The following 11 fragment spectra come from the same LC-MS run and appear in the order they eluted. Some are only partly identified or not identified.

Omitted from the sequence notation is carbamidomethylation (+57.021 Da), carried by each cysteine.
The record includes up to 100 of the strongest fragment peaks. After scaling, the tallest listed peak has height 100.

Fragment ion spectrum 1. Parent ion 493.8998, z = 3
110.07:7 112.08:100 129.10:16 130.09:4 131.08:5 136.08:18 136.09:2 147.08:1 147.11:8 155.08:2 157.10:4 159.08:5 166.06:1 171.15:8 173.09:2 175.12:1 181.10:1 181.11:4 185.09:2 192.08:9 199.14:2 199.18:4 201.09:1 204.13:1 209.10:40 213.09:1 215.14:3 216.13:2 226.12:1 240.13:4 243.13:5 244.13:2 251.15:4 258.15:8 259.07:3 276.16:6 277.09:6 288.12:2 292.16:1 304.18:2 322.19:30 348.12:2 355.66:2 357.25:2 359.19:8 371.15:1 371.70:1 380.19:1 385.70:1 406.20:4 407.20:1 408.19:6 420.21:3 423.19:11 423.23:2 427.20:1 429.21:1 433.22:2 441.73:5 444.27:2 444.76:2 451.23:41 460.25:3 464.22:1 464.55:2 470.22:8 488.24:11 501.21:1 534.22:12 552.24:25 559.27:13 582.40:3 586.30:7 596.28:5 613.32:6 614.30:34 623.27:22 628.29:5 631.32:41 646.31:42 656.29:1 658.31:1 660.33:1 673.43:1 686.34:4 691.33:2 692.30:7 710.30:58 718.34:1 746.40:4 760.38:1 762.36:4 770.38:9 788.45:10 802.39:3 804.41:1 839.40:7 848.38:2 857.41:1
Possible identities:
1. AHLEYRSAEM(ox)EK (0.90)
Neutral mass: 1478.678 Da
What each peak is: {"710.30": "y6+", "646.31": "y6-CH4SO+", "451.23": "b4+", "209.10": "b2+", "614.30": "b5+", "322.19": "b3+", "552.24": "y4+", "623.27": "y5+", "136.08": "Y immonium", "129.10": "y1-H2O+", "559.27": "y5-CH4SO+", "534.22": "y4-H2O+", "423.19": "y3+", "488.24": "y4-CH4SO+", "359.19": "y3-CH4SO+", "258.15": "y2-H2O+", "470.22": "y11+++", "147.11": "y1+", "586.30": "a5+", "692.30": "y6-H2O+", "110.07": "H immonium", "276.16": "y2+", "277.09": "int EM(ox)", "159.08": "int SA", "243.13": "int LE", "596.28": "b5-H2O+", "131.08": "int SA-CO", "130.09": "y1-NH3+", "181.11": "a2+", "251.15": "int HL", "259.07": "int EM(ox)-H2O", "215.14": "int LE-CO", "433.22": "b4-H2O+", "288.12": "int SAE", "355.66": "y6++", "173.09": "int AE-CO", "304.18": "b3-H2O+", "348.12": "int AEM(ox)", "201.09": "int AE", "226.12": "b4++", "385.70": "b6++", "380.19": "int HLE"}

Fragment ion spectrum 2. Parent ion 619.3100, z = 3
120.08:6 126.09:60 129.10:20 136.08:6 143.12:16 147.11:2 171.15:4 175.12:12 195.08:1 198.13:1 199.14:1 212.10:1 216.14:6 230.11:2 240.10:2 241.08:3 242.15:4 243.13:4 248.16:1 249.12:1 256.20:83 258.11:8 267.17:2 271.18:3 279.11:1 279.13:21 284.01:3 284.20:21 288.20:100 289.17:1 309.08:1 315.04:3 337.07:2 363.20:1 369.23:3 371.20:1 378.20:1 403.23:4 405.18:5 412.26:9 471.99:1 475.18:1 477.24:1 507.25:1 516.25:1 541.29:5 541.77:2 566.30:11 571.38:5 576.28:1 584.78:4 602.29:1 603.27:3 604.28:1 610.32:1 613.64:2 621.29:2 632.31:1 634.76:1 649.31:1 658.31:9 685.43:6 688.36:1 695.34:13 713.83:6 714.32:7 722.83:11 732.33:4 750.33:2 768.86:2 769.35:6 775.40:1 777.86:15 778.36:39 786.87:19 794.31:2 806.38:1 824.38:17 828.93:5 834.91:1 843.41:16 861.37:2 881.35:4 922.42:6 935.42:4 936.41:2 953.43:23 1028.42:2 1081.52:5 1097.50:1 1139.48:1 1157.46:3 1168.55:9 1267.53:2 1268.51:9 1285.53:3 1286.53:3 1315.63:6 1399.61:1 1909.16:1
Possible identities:
1. (ac)-KLQEFSKEEEYDIR (0.95)
Neutral mass: 1854.908 Da
What each peak is: {"288.20": "y2+", "256.20": "a2+", "778.36": "y12-NH3++", "953.43": "y7+", "284.20": "b2+", "786.87": "y12++", "824.38": "y6+", "143.12": "a1+", "843.41": "y13++", "777.86": "y12-H2O++", "695.34": "y5+", "175.12": "y1+", "722.83": "y11++", "566.30": "y4+", "412.26": "b3+", "658.31": "y10++", "1168.55": "y9+", "258.11": "int QE", "714.32": "y11-NH3++", "216.14": "int SK", "136.08": "Y immonium", "1315.63": "y10+", "120.08": "F immonium", "713.83": "y11-H2O++", "1081.52": "y8+", "405.18": "int QEF", "242.15": "int LQ", "584.78": "y9++", "403.23": "y3+", "935.42": "y7-H2O+", "271.18": "y2-NH3+", "613.64": "prec-NH3+++", "240.10": "int QE-H2O", "230.11": "int QE-CO", "267.17": "b2-NH3+", "775.40": "b6+", "371.20": "int LQE", "649.31": "y10-H2O++", "363.20": "int FSK", "688.36": "b5+", "198.13": "int SK-H2O"}

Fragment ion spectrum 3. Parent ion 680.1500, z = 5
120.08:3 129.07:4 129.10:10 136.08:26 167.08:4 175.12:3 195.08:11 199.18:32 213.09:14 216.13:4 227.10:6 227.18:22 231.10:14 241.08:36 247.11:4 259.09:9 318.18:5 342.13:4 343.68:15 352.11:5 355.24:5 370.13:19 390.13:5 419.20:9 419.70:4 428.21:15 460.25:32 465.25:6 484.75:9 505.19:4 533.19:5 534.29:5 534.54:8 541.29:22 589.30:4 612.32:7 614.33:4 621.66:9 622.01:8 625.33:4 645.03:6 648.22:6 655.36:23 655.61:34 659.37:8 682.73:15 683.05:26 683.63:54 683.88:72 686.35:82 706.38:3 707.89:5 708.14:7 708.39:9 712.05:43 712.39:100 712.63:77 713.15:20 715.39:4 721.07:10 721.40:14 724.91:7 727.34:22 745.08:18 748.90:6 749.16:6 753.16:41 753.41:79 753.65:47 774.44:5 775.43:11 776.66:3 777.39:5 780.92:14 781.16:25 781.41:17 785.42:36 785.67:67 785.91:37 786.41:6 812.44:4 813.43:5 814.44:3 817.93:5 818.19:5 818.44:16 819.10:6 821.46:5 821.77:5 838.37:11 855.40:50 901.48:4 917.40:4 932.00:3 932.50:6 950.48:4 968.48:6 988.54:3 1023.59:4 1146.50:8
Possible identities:
1. EEEYDIRTQVSAIVQRKYWTSKPEPSTR (0.99)
Taxon: Homo sapiens
Neutral mass: 3395.714 Da
What each peak is: {"712.39": "y18+++ 13C", "686.35": "y6+", "712.05": "y18+++", "241.08": "b2-H2O+", "460.25": "y4+", "136.08": "Y immonium", "370.13": "b3-H2O+", "745.08": "y19+++", "818.44": "y13++", "343.68": "y6++", "231.10": "a2+", "259.09": "b2+", "621.66": "y15+++", "659.37": "y16+++", "1146.50": "b9-H2O+", "648.22": "b5-H2O+", "932.50": "y15++ 13C", "821.46": "y21+++", "533.19": "b4-H2O+", "950.48": "b16-H2O++", "589.30": "y5+", "901.48": "y8+", "917.40": "b7-H2O+", "988.54": "y16++", "932.00": "y15++", "814.44": "y7+", "175.12": "y1+"}

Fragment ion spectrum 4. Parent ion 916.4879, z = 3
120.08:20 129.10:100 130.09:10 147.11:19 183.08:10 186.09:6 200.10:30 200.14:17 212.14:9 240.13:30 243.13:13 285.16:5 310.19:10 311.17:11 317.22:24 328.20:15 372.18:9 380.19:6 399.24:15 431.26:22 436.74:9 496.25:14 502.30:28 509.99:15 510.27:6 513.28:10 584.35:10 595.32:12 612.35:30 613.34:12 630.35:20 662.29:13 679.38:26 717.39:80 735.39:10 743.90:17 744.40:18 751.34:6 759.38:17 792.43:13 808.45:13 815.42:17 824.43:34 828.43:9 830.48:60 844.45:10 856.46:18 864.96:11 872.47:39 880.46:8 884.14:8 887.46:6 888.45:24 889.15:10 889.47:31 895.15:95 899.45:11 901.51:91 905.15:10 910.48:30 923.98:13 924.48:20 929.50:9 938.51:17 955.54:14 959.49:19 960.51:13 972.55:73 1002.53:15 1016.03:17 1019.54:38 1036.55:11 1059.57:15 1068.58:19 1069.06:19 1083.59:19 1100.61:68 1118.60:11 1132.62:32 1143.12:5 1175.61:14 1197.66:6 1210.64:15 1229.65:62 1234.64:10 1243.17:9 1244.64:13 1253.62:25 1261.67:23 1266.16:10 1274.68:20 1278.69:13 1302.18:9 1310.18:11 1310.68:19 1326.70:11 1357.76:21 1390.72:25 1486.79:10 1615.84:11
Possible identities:
1. KAQANVM(ox)LFLEEKEQAALSQANGIK (0.99)
Neutral mass: 2746.442 Da
What each peak is: {"129.10": "y1-H2O+", "895.15": "prec-CH4SO+++", "901.51": "y9+", "717.39": "y7+", "972.55": "y10+", "1100.61": "y11+", "1229.65": "y12+", "830.48": "y8+", "872.47": "b8+", "1019.54": "b9+", "824.43": "b14++", "1132.62": "b10+", "910.48": "prec-H2O+++", "200.10": "int AQ", "612.35": "b6+", "502.30": "y5+", "679.38": "y13++", "1390.72": "b12+", "317.22": "y3+", "888.45": "b15++", "1261.67": "b11+", "431.26": "y4+", "1357.76": "y13+", "120.08": "F immonium", "924.48": "b16++ 13C", "630.35": "y6+", "1083.59": "y11-NH3+", "1310.68": "y24++ 13C", "147.11": "y1+", "959.49": "b17++", "744.40": "y14++ 13C", "856.46": "y16-NH3++", "200.14": "b2+", "759.38": "b7+", "743.90": "y14++", "938.51": "y17++", "1016.03": "b18++", "815.42": "b14-H2O++", "328.20": "b3+", "399.24": "b4+", "1210.64": "y22++", "496.25": "b5-NH3+", "955.54": "b9-CH4SO+", "923.98": "b16++", "243.13": "int LE", "1244.64": "b23++", "595.32": "b6-NH3+", "864.96": "y16++", "1615.84": "y15+", "1326.70": "b12-CH4SO+", "1310.18": "y24++", "311.17": "b3-NH3+", "1266.16": "y23-NH3++", "130.09": "y1-NH3+", "310.19": "b3-H2O+", "735.39": "y14-NH3++", "1486.79": "y14+", "584.35": "a6+", "513.28": "b5+", "372.18": "int LEE", "436.74": "b8++", "929.50": "y17-H2O++", "510.27": "b9++", "1197.66": "b11-CH4SO+", "186.09": "int AN", "380.19": "b7++", "285.16": "int ANV"}

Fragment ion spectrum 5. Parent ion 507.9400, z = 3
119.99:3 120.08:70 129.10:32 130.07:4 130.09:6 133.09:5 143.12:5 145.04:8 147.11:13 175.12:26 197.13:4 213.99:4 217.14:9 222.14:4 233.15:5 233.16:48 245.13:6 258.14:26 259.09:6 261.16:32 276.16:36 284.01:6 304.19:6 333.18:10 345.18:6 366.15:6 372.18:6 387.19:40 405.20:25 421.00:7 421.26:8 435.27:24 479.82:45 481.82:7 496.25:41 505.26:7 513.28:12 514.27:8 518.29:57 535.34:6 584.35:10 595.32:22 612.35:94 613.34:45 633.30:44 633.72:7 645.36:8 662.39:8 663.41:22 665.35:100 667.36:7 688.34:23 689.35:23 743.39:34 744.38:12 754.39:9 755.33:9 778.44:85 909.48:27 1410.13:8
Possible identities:
1. KAQANVMLFLEEK isolated at M+1 (0.55)
2. KAQAN(deam)VMLFLEEK (0.25)
3. KAQ(deam)ANVMLFLEEK (0.05)
Neutral mass: 1520.798 Da (M+1 peak)
What each peak is for the first candidate: {"665.35": "y5+", "612.35": "b6+", "778.44": "y6+", "120.08": "F immonium", "518.29": "y4+", "233.16": "int LF-CO", "496.25": "b5-NH3+", "387.19": "y3-H2O+", "276.16": "y2+", "743.39": "b7+", "261.16": "int LF", "129.10": "y1-H2O+", "909.48": "y7+", "258.14": "y2-H2O+", "405.20": "y3+", "595.32": "b6-NH3+", "147.11": "y1+", "513.28": "b5+", "333.18": "y5++", "584.35": "a6+", "217.14": "int ML-CO", "130.09": "y1-NH3+", "259.09": "int EE", "372.18": "int LEE", "245.13": "int ML", "130.07": "y2-NH3++"}

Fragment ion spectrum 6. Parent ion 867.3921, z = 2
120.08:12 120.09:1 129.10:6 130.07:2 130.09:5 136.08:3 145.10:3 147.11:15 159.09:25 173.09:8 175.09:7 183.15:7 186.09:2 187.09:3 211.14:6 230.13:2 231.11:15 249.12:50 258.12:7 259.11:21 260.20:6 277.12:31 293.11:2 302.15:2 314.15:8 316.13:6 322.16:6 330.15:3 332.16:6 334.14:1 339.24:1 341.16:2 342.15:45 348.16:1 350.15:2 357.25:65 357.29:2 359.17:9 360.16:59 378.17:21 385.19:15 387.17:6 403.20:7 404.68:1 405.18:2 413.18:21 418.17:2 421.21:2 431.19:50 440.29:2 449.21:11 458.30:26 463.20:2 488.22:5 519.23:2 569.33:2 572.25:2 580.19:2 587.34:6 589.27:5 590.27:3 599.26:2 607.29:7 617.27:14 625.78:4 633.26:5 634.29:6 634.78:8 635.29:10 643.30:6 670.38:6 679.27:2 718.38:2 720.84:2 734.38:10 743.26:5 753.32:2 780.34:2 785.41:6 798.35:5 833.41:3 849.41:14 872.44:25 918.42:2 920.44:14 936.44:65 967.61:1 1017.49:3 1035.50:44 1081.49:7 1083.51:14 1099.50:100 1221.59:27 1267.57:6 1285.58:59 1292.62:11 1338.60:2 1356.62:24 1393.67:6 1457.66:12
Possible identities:
1. EFTAWYSDM(ox)ETPLK (0.99)
Neutral mass: 1732.770 Da
What each peak is: {"1099.50": "y9+", "357.25": "y3+", "936.44": "y8+", "1285.58": "y10+", "360.16": "b3-H2O+", "249.12": "a2+", "431.19": "b4-H2O+", "1035.50": "y9-CH4SO+", "277.12": "b2+", "1221.59": "y10-CH4SO+", "458.30": "y4+", "872.44": "y8-CH4SO+", "159.09": "W immonium", "1356.62": "y11+", "259.11": "b2-H2O+", "378.17": "b3+", "147.11": "y1+", "849.41": "y7+", "617.27": "b5-H2O+", "120.08": "F immonium", "1457.66": "y12+", "449.21": "b4+", "1292.62": "y11-CH4SO+", "635.29": "b5+", "734.38": "y6+", "359.17": "int TAW", "173.09": "int TA", "634.78": "y10-NH3++", "258.12": "int AW", "1081.49": "y9-H2O+", "183.15": "int PL-CO", "607.29": "a5+", "634.29": "y10-H2O++", "1393.67": "y12-CH4SO+", "1267.57": "y10-H2O+", "322.16": "int WY-CO", "670.38": "y6-CH4SO+", "785.41": "y7-CH4SO+", "211.14": "int PL", "587.34": "y5+", "643.30": "y10++", "260.20": "y2+", "129.10": "y1-H2O+", "798.35": "b6+", "130.09": "y1-NH3+", "136.08": "Y immonium", "145.10": "int TA-CO", "350.15": "int WY", "421.21": "a4+", "780.34": "b6-H2O+", "569.33": "y5-H2O+", "230.13": "int AW-CO", "918.42": "y8-H2O+", "1338.60": "y11-H2O+", "341.16": "int TAW-H2O", "440.29": "y4-H2O+", "339.24": "y3-H2O+"}

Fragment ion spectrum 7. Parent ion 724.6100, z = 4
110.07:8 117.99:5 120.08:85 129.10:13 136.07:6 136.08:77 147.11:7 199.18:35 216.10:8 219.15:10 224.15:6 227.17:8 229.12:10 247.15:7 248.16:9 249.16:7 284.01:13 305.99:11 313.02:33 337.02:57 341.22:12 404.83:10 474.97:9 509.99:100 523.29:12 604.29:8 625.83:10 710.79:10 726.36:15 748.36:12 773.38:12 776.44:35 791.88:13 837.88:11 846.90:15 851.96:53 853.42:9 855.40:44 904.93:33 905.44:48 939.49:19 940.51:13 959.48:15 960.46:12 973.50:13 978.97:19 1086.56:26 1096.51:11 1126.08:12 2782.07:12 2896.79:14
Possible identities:
1. KYIVQSGYFVEENLQHWSYFQTK isolated at M+1 (0.90)
Taxon: Homo sapiens
Neutral mass: 2894.411 Da (M+1 peak)
What each peak is: {"120.08": "F immonium", "136.08": "Y immonium", "905.44": "y14++ 13C", "855.40": "y13++", "776.44": "b7+", "904.93": "y14++", "1086.56": "b9+", "939.49": "b8+", "726.36": "y11++", "959.48": "y7+", "846.90": "y13-NH3++", "129.10": "y1-H2O+", "773.38": "y6+", "523.29": "y4+", "341.22": "int IVQ", "1096.51": "y8+", "219.15": "int FV-CO", "229.12": "int VE", "248.16": "y2+", "604.29": "y9-NH3++", "216.10": "int QS", "110.07": "H immonium", "147.11": "y1+", "247.15": "int FV"}

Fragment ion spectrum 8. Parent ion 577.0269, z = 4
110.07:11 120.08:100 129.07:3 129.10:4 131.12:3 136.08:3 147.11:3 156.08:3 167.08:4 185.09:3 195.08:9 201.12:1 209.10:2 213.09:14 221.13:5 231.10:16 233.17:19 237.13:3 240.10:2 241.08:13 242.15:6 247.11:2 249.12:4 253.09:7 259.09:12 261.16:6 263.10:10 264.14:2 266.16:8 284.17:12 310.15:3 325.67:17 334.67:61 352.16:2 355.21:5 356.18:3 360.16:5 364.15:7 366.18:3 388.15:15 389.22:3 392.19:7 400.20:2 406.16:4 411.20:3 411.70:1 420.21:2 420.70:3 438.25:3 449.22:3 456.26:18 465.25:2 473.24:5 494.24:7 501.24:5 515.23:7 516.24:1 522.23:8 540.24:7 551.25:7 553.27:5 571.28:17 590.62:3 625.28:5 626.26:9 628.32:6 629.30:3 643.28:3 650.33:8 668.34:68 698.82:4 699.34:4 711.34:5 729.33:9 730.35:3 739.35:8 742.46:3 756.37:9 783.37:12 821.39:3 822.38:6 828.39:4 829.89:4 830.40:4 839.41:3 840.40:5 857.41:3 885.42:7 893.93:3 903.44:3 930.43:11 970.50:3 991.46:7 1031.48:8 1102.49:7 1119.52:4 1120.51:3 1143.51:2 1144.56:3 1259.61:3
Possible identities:
1. EQ(deam)FLQYVHDITFDPDTAHK (0.99)
Taxon: Homo sapiens
Neutral mass: 2304.078 Da
What each peak is: {"120.08": "F immonium", "668.34": "y6+", "334.67": "y6++", "233.17": "int FL-CO", "456.26": "y4+", "571.28": "y5+", "325.67": "y6-H2O++", "231.10": "a2+", "388.15": "b3-H2O+", "213.09": "int DP", "241.08": "b2-H2O+", "259.09": "b2+", "284.17": "y2+", "783.37": "y7+", "110.07": "H immonium", "930.43": "y8+", "263.10": "int FD", "522.23": "int PDTAH", "1031.48": "y9+", "266.16": "y2-H2O+", "650.33": "y6-H2O+", "885.42": "y15-NH3++", "364.15": "int TFD", "253.09": "int HD", "515.23": "int YVHD", "392.19": "y7++", "261.16": "int FL", "242.15": "int LQ", "221.13": "int TF-CO", "360.16": "int FDP", "501.24": "b4-H2O+", "553.27": "y5-H2O+", "355.21": "y3+", "698.82": "y12++", "406.16": "b3+", "249.12": "int TF", "830.40": "y14++ 13C", "129.10": "y1-H2O+", "829.89": "y14++", "366.18": "int HDI", "147.11": "y1+", "629.30": "b5-H2O+", "185.09": "int DP-CO", "136.08": "Y immonium", "310.15": "int TAH", "1259.61": "y11+", "1144.56": "y10+", "237.13": "int VH", "438.25": "y4-H2O+", "821.39": "y14-NH3++", "389.22": "int FLQ", "893.93": "y15++", "209.10": "int AH", "400.20": "int YVH", "465.25": "int VHDI", "1143.51": "b9-H2O+", "352.16": "int VHD"}

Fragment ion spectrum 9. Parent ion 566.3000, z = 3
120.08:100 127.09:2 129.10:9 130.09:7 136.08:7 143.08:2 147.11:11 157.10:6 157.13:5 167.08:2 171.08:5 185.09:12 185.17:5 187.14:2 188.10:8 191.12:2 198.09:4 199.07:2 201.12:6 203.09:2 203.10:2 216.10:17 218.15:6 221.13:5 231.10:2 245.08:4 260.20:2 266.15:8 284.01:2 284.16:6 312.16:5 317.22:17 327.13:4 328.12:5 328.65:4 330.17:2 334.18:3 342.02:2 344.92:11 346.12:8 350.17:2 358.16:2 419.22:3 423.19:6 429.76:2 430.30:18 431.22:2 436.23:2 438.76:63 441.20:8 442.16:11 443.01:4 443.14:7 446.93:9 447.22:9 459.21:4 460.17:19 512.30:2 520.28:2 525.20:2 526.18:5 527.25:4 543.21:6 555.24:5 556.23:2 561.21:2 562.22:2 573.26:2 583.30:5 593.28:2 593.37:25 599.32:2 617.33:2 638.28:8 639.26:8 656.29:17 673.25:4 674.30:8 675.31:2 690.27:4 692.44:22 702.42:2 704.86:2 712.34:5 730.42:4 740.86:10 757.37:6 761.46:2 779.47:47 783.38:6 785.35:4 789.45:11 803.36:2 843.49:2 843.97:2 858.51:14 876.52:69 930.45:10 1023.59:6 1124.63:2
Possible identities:
1. NTEDITFPSVYIGLK (0.99)
Taxon: Homo sapiens
Neutral mass: 1695.878 Da
What each peak is: {"120.08": "F immonium", "876.52": "y8+", "438.76": "y8++", "779.47": "y7+", "593.37": "y5+", "692.44": "y6+", "460.17": "b4+", "430.30": "y4+", "216.10": "b2+", "656.29": "b6-H2O+", "317.22": "y3+", "858.51": "y8-H2O+", "185.09": "int PS", "442.16": "b4-H2O+", "147.11": "y1+", "447.22": "int PSVY", "129.10": "y1-H2O+", "674.30": "b6+", "266.15": "int PSV-H2O", "188.10": "a2+", "346.12": "int TED", "443.14": "b4-NH3+", "136.08": "Y immonium", "130.09": "y1-NH3+", "1023.59": "y9+", "284.16": "int PSV", "157.10": "int PS-CO", "328.12": "b3-NH3+", "555.24": "b5-H2O+", "312.16": "int DIT-H2O", "245.08": "int ED", "459.21": "int TEDI", "198.09": "b2-H2O+", "327.13": "b3-H2O+", "334.18": "int YIG", "803.36": "b7-H2O+", "231.10": "int TE", "761.46": "y7-H2O+", "330.17": "int DIT", "358.16": "int EDI", "1124.63": "y10+", "260.20": "y2+", "512.30": "y9++", "167.08": "int PS-H2O", "350.17": "int SVY", "203.10": "int TE-CO", "573.26": "b5+", "199.07": "b2-NH3+", "617.33": "int PSVYIG", "429.76": "y8-H2O++"}

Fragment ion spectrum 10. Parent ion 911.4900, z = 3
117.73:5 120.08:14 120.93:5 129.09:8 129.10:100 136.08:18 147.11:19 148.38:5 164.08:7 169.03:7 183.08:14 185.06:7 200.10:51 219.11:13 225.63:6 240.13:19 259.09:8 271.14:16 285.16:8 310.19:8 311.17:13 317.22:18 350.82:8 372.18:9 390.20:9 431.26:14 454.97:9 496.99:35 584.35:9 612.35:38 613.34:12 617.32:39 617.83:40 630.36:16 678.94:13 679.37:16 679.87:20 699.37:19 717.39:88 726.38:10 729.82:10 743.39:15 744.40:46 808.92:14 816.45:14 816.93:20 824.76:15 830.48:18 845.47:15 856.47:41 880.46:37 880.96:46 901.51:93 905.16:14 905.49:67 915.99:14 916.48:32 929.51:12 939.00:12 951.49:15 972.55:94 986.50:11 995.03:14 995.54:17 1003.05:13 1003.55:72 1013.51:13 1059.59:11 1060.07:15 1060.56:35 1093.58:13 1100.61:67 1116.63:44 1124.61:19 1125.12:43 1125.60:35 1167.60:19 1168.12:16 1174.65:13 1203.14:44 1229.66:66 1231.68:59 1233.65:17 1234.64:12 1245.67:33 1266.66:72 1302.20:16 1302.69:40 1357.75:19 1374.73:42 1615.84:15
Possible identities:
1. KAQANVMLFLEEKEQAALSQANGIK isolated at M+1 (0.90)
Neutral mass: 2731.448 Da (M+1 peak)
What each peak is: {"129.10": "y1-H2O+", "972.55": "y10+", "901.51": "y9+", "717.39": "y7+", "1003.55": "b9+", "1266.66": "y23++", "1100.61": "y11+", "905.49": "prec-NH3+++", "1229.66": "y12+", "200.10": "int AQ", "744.40": "b7+ 13C", "880.96": "b15++ 13C", "1116.63": "b10+", "1374.73": "b12+", "856.47": "b8+", "612.35": "b6+", "880.46": "b15++", "1060.56": "y19++", "1245.67": "b11+", "916.48": "b16++ 13C", "679.87": "y13++ 13C", "147.11": "y1+", "1357.75": "y13+", "830.48": "y8+", "317.22": "y3+", "271.14": "int AQA", "630.36": "y6+", "679.37": "y13++", "1615.84": "y15+", "743.39": "b7+", "951.49": "b17++", "905.16": "prec-H2O+++", "431.26": "y4+", "120.08": "F immonium", "995.03": "y18++", "915.99": "b16++", "311.17": "b3-NH3+", "613.34": "y6-NH3+", "929.51": "y17-H2O++", "986.50": "b9-NH3+", "390.20": "int FLE", "285.16": "int ANV", "259.09": "int EE", "310.19": "b3-H2O+"}

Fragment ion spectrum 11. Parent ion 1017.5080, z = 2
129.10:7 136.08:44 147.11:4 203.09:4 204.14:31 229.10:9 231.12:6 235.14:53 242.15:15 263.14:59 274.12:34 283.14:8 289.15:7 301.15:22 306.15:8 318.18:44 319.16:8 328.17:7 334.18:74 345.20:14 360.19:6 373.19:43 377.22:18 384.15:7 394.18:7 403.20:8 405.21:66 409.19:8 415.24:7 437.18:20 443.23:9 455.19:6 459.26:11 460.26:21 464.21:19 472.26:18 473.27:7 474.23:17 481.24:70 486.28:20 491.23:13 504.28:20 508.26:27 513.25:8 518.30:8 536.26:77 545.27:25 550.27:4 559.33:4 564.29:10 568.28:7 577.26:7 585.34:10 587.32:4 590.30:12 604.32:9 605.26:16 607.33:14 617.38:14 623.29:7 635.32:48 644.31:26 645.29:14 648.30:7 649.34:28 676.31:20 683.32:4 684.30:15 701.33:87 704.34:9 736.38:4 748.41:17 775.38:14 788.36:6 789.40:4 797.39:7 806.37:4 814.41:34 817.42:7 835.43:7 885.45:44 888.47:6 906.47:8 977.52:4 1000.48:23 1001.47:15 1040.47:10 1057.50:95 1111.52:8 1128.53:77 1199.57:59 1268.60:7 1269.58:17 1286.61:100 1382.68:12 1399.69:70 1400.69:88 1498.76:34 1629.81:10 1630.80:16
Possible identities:
1. YVAAMVLSAAGDALGYYNGK (0.99)
Taxon: Homo sapiens
Neutral mass: 2033.001 Da
What each peak is: {"1286.61": "y13+", "1057.50": "y10+", "1400.69": "y14+ 13C", "701.33": "y6+", "1128.53": "y11+", "536.26": "b5+", "334.18": "b3+", "481.24": "y4+", "1399.69": "y14+", "405.21": "b4+", "263.14": "b2+", "1199.57": "y12+", "235.14": "a2+", "635.32": "b6+", "318.18": "y3+", "885.45": "y8+", "136.08": "Y immonium", "373.19": "int VAAM", "814.41": "y7+", "1498.76": "y15+", "274.12": "int AAM", "204.14": "y2+", "508.26": "a5+", "644.31": "y5+", "1000.48": "y9+", "301.15": "y3-NH3+", "464.21": "y4-NH3+", "377.22": "a4+", "748.41": "b7+", "1269.58": "y13-NH3+", "684.30": "y6-NH3+", "242.15": "int VAA", "607.33": "a6+", "1629.81": "y16+", "1040.47": "y10-NH3+", "906.47": "b9+", "1268.60": "y13-H2O+", "817.42": "b8-H2O+", "797.39": "y7-NH3+", "415.24": "int AMVL", "384.15": "int GYY", "129.10": "y1-H2O+", "888.47": "b9-H2O+", "231.12": "int MV", "977.52": "b10+", "147.11": "y1+", "203.09": "int AM"}

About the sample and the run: This sample is of Homo sapiens origin. The sample was digested using trypsin. Fragmentation method: HCD.